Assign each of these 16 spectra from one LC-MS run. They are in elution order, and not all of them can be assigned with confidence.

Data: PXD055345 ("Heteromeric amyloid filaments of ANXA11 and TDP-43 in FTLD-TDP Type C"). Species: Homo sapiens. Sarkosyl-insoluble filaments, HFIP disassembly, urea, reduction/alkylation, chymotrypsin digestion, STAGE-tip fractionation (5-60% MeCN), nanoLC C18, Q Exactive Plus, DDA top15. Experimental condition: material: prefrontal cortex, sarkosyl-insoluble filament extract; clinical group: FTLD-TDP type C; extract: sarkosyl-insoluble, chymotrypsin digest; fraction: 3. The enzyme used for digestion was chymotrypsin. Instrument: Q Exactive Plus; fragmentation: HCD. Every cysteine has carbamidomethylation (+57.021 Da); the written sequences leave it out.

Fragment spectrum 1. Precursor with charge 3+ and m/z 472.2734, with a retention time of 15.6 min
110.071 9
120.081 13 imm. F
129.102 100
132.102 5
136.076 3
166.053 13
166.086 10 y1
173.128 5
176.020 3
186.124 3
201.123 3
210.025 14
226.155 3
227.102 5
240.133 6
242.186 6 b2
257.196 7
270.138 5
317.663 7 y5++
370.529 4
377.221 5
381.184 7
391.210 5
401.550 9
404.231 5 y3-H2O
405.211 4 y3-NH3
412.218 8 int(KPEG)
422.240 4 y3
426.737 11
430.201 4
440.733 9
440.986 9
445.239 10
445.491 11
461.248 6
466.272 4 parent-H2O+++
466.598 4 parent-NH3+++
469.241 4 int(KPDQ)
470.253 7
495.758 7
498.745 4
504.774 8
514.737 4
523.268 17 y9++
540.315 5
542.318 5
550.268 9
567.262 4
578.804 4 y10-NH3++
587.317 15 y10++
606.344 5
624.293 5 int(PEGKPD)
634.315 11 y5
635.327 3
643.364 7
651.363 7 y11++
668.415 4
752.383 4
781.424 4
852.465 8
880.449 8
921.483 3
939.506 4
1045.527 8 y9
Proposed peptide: IKKPEGKPDQKF (very strong, 99%)
Mods: none | Precursor error: +0.3 ppm | Taxon: Homo sapiens | Termini: one end was not made by the enzyme

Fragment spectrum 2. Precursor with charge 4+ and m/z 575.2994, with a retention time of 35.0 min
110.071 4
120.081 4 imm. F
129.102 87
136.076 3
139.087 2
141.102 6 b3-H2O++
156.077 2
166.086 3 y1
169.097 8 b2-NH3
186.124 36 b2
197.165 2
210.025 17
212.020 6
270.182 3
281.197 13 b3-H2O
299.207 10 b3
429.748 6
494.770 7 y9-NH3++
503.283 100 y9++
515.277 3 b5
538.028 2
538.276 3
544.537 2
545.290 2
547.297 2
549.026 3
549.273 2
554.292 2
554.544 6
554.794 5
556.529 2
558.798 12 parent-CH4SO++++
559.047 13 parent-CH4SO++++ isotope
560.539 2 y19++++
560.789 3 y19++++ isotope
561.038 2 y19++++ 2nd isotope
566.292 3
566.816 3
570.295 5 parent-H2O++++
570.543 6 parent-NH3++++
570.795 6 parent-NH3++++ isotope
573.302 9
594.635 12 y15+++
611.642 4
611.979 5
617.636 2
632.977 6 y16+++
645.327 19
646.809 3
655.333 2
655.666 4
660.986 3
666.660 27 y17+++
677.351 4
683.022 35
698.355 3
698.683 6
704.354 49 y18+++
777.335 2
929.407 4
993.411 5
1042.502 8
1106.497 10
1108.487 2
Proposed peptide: GKLTDCVVM[Oxidation]RDPASKRSRGF isolated at M+2 (strong, 90%)
Mods: oxidation on M9 | Taxon: Homo sapiens

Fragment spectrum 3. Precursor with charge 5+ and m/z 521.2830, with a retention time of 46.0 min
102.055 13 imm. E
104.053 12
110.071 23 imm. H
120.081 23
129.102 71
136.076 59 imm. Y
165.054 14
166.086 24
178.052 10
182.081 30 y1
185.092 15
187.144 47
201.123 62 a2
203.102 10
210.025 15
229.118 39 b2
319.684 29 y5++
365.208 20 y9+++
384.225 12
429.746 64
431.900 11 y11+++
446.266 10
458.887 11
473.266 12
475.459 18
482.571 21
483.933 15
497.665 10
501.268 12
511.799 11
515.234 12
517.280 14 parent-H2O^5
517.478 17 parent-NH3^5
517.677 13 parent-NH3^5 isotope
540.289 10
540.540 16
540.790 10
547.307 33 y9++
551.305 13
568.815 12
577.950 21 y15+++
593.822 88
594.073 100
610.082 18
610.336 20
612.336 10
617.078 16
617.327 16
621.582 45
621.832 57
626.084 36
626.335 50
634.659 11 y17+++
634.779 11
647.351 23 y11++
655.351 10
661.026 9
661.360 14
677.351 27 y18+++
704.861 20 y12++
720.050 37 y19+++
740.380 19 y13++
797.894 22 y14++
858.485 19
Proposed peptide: VETIKKGIHDADAEARVEARKTY isolated at M+2 (very strong, 99%)
Mods: none | Taxon: Homo sapiens

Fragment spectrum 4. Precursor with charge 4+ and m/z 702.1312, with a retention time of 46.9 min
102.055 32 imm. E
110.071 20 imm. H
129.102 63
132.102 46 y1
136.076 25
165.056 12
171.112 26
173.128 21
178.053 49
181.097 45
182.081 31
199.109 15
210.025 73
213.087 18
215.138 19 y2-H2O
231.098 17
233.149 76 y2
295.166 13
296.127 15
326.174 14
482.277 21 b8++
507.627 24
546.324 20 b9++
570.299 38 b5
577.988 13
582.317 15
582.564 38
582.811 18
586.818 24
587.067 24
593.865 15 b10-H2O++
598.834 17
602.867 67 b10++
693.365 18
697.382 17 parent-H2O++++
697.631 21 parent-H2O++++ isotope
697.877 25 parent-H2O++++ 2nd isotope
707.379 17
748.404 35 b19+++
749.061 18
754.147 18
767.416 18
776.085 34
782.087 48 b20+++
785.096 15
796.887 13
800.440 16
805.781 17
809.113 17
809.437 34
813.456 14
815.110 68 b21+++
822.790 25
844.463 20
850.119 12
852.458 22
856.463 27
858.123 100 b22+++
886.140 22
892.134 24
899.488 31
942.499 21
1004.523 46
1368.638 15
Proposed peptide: GRIQDKHKKLPEELGRDQNTVETL isolated at M+1 (strong, 90%)
Mods: none | Taxon: Homo sapiens

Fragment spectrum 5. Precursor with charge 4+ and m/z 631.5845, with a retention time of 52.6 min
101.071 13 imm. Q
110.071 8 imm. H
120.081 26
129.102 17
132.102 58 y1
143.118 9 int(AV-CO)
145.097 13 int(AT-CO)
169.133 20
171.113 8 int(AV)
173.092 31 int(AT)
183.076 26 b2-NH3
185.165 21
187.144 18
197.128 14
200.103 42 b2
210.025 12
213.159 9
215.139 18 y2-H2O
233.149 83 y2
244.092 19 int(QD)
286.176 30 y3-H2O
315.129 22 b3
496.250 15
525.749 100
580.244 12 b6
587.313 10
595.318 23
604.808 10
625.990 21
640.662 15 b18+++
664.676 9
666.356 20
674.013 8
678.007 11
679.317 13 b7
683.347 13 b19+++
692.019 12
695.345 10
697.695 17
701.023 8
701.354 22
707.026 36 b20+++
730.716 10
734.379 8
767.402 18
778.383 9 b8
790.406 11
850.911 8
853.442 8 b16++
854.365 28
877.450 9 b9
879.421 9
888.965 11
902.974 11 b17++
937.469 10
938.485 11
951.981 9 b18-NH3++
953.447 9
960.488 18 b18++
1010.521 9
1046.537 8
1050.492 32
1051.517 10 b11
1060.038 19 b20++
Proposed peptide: AQDGAHVVVSSRKQQNVDQAVATL isolated at M+2 (very strong, 99%)
Mods: none | Taxon: Homo sapiens

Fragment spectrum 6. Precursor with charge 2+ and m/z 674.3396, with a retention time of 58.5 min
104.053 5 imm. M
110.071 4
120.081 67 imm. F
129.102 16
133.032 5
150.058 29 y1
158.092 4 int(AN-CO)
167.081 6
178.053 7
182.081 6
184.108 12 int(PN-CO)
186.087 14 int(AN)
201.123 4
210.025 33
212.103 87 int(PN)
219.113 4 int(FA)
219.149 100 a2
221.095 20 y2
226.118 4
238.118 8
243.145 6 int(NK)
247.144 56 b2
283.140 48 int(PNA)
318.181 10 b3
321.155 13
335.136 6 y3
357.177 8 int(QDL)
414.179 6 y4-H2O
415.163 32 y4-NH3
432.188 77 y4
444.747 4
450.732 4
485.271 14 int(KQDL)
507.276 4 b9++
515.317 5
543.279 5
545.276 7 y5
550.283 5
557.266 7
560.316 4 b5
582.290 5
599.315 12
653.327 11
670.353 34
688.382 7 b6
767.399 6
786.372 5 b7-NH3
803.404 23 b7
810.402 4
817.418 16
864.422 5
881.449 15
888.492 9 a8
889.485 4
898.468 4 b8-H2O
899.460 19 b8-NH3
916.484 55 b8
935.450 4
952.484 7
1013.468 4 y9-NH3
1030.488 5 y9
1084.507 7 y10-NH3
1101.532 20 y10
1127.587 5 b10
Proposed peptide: VFANKQDLPNAM (very strong, 99%)
Mods: none | Precursor error: -0.5 ppm | Termini: one end was not made by the enzyme

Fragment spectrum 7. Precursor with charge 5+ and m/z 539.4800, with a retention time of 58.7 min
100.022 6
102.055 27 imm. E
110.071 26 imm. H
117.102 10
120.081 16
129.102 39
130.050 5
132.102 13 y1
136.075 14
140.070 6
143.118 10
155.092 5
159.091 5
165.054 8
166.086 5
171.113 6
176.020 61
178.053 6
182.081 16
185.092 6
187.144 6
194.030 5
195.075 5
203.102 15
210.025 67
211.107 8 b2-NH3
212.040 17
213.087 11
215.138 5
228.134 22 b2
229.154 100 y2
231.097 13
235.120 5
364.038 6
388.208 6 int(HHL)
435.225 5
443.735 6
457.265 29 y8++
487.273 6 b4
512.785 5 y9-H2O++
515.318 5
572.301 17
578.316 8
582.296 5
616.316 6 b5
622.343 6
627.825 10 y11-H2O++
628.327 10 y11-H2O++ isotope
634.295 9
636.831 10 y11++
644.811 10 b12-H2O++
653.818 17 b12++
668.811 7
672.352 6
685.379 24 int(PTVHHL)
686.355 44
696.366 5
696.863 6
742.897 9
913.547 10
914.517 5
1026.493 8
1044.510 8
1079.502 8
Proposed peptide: VQKMETKTESSGIETEPTVHHLPL isolated at M+2 (strong, 90%)
Mods: none | Taxon: Homo sapiens

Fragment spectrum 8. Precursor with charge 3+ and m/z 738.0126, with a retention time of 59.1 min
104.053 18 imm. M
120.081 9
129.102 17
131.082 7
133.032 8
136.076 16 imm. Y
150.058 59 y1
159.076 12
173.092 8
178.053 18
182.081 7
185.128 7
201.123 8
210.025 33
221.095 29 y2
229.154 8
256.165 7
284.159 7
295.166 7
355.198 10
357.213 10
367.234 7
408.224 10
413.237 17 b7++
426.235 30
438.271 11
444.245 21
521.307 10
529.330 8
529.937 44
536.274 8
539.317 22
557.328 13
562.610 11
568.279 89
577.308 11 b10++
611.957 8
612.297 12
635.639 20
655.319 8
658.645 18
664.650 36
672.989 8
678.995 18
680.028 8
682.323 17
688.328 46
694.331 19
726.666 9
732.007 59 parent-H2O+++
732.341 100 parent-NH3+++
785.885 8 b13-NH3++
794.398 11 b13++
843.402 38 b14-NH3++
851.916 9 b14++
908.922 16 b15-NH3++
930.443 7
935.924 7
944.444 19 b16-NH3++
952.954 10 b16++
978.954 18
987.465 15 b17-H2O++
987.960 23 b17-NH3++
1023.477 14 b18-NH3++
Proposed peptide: QRARLAEQAERYDDMASAM (strong, 90%)
Mods: none | Precursor error: -0.1 ppm | Taxon: Homo sapiens | Termini: one end was not made by the enzyme

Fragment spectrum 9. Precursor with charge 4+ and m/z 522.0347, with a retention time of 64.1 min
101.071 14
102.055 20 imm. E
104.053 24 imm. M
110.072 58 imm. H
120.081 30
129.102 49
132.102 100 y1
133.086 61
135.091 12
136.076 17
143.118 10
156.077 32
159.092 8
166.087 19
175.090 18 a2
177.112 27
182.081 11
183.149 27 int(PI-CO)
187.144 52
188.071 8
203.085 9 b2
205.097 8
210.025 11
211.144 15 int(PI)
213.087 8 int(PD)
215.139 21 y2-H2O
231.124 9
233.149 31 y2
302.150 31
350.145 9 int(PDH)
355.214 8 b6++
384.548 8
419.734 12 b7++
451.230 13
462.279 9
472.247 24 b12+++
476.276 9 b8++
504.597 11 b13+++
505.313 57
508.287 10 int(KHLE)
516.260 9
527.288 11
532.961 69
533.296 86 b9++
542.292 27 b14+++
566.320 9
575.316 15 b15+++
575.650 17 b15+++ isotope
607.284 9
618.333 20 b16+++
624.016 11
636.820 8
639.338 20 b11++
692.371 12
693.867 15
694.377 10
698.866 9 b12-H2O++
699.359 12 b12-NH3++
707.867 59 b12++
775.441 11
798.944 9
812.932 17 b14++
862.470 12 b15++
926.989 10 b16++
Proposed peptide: MAKKHLEINPDHPIVETL (very strong, 99%)
Mods: none | Precursor error: +0.4 ppm | Taxon: Homo sapiens | Termini: one end was not made by the enzyme

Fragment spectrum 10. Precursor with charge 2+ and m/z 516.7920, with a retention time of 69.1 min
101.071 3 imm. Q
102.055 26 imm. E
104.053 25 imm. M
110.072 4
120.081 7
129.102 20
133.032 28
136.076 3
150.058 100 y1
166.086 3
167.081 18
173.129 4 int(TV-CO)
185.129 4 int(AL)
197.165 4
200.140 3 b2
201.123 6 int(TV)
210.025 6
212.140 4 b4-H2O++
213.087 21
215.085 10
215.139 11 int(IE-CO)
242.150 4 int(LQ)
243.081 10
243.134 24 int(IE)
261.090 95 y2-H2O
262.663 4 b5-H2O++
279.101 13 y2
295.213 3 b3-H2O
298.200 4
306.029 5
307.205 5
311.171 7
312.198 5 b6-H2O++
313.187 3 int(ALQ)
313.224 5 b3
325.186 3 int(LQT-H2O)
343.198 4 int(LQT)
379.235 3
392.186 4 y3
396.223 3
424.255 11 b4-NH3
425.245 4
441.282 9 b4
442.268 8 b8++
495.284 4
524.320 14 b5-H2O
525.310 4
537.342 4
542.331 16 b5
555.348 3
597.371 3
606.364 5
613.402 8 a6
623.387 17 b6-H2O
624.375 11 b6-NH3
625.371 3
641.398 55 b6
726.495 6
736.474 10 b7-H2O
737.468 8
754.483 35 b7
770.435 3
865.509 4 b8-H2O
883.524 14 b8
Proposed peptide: KALQTVIEM (strong, 90%)
Mods: none | Precursor error: +0.9 ppm

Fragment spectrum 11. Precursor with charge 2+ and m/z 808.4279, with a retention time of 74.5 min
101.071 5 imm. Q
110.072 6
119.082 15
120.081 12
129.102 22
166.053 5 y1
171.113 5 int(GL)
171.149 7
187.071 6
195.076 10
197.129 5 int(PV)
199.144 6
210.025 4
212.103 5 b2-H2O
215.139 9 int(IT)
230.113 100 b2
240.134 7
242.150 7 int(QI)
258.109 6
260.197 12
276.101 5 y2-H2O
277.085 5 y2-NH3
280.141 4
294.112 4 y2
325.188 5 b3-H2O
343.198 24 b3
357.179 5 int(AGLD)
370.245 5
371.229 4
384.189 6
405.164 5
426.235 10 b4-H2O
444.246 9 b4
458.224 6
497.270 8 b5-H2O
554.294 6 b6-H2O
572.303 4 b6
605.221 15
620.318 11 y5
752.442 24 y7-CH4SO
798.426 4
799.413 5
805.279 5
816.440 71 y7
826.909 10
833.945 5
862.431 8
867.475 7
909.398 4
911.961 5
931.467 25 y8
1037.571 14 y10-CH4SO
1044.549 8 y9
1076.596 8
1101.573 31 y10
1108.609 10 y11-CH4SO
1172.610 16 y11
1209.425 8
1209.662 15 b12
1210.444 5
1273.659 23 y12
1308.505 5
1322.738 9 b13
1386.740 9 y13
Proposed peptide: TQITAGLDPVGRIQM[Oxidation] (very strong, 99%)
Mods: oxidation on M15 | Precursor error: +0.8 ppm | Taxon: Homo sapiens | Termini: one end was not made by the enzyme

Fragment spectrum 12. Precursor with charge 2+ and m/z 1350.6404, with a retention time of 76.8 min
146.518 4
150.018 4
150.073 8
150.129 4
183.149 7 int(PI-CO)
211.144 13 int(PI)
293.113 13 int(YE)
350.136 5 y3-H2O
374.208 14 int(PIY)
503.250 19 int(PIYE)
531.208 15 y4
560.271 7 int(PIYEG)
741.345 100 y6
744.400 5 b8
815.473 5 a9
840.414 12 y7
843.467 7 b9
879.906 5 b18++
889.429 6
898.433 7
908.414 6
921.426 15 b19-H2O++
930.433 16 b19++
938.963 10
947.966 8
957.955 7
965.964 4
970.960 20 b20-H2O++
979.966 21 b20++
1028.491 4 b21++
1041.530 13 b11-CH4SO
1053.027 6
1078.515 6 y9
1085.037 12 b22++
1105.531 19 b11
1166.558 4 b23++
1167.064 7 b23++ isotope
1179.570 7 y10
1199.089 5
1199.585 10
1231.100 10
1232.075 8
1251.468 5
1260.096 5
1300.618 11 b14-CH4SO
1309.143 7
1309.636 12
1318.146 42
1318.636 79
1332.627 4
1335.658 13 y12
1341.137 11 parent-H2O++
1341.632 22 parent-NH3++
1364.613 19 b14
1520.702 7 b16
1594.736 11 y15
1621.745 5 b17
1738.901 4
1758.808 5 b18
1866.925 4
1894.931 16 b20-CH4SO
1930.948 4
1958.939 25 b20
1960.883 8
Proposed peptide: ASGRTTGIVM[Oxidation]DSGDGVTHTVPIYEGY isolated at M+1 (very strong, 99%)
Mods: oxidation on M10

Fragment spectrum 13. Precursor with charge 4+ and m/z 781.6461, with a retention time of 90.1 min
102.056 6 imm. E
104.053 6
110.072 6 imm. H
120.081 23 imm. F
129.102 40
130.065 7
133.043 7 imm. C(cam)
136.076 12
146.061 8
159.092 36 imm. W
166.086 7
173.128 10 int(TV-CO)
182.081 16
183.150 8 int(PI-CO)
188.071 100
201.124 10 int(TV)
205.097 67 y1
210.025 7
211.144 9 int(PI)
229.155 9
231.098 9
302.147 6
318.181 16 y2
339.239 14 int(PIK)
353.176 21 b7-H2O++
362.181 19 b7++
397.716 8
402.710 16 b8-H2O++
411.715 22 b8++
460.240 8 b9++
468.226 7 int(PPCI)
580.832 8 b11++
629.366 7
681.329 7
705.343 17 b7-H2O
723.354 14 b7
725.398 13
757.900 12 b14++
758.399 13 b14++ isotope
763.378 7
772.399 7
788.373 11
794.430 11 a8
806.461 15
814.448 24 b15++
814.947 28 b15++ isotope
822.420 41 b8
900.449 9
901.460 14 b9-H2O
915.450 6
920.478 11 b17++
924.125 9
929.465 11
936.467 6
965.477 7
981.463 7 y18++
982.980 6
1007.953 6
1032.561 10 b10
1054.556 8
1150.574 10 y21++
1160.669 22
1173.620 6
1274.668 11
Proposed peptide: HRSGSPTVPIKPPCIPN[Deamidated]GKENFSGGTSLW isolated at M+2 (strong, 85%)
Mods: deamidation on N17 | Taxon: Homo sapiens

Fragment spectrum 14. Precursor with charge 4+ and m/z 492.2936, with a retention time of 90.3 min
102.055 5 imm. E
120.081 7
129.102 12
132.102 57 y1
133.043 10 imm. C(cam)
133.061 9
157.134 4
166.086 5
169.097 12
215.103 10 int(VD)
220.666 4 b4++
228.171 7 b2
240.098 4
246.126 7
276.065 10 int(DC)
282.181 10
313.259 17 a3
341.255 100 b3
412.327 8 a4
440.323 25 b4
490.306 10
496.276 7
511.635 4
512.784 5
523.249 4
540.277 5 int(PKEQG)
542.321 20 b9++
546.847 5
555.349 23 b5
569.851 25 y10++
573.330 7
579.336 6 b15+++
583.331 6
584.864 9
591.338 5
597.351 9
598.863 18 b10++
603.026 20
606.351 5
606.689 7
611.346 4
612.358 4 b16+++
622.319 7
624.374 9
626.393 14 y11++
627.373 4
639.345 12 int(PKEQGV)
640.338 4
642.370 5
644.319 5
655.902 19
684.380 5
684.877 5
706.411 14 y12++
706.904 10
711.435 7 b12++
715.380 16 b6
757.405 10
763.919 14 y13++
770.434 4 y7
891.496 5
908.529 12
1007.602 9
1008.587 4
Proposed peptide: K[Trimethyl]GIVDCIVRIPKEQGVL (moderate, 75%)

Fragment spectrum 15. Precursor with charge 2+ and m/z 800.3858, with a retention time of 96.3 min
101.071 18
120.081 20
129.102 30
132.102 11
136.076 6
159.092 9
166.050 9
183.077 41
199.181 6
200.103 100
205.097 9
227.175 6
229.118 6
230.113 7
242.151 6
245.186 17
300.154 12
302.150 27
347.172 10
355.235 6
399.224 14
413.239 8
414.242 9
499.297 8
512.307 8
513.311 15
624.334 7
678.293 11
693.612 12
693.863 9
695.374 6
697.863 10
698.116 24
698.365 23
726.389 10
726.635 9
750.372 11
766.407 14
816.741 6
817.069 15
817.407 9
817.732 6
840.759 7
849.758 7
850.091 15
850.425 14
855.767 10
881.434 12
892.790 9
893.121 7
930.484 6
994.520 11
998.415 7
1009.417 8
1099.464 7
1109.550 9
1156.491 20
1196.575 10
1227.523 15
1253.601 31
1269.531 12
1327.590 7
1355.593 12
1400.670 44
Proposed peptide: unknown

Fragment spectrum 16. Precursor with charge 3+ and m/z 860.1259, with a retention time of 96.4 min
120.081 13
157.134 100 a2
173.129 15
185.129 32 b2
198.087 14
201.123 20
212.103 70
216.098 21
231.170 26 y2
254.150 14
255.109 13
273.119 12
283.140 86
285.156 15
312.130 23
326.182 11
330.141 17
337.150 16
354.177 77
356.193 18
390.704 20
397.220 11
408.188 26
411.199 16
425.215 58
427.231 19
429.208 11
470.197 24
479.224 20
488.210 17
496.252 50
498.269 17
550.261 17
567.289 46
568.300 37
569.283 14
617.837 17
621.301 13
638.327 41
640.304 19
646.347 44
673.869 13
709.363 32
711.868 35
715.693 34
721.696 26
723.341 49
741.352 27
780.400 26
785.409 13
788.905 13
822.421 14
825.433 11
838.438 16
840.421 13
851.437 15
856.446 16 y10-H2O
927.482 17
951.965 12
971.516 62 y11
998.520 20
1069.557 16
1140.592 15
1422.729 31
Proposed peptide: AIPNAAAAAAAAAAGRVGMPGVSAGGNTVL isolated at M+1 (weak, 60%)